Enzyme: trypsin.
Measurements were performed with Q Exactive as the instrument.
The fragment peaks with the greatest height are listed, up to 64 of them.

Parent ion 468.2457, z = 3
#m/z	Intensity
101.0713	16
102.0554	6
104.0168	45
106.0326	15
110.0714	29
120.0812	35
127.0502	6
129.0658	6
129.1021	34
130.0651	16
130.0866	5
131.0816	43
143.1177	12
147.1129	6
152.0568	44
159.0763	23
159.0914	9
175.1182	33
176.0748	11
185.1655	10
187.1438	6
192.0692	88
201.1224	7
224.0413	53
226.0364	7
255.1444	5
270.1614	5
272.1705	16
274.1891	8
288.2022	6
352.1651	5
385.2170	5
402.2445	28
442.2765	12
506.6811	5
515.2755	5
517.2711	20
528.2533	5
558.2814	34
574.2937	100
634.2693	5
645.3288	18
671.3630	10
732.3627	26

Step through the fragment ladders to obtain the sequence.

The precursor's neutral mass is 1401.715 Da, given m/z 468.2457 and charge 3+.

y ions, from the C-terminus, starting at water plus a proton (19.018):
y1 175.1182: +156.1004 = R
y2 274.1891: +99.0709 = V
y3 402.2445: +128.0554 = Q
y4 517.2711: +115.0266 = D
y5 574.2937: +57.0226 = G
y6 645.3288: +71.0351 = A
y7 732.3627: +87.0339 = S
Whole peptide (MH+) minus the last y ion: 670.36 = an unassigned stretch

b ladder as read from the N-terminus, with a proton (1.007) as the base:
b? 558.2814: +557.2741 = an unassigned stretch
b? 671.3630: +113.0816 = L/I

Together the steps give {557.2741}LSAGDQVR, with each open stretch written as its mass. L is written for L/I.

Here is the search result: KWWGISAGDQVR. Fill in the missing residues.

The gap of 557.2741 is KWWG, calculated 557.275.
Calculated mass 1401.715 Da; observed 1401.715 Da.

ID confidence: 99%
Peak identities:
- imm(Q), 101.0713
- imm(W), 159.0914
- y1, 175.1182
- y2, 274.1891
- y3-NH3, 385.2170
- y3, 402.2445
- y4, 517.2711
- b4, 558.2814
- y5, 574.2937
- y6, 645.3288
- b5, 671.3630
- y7, 732.3627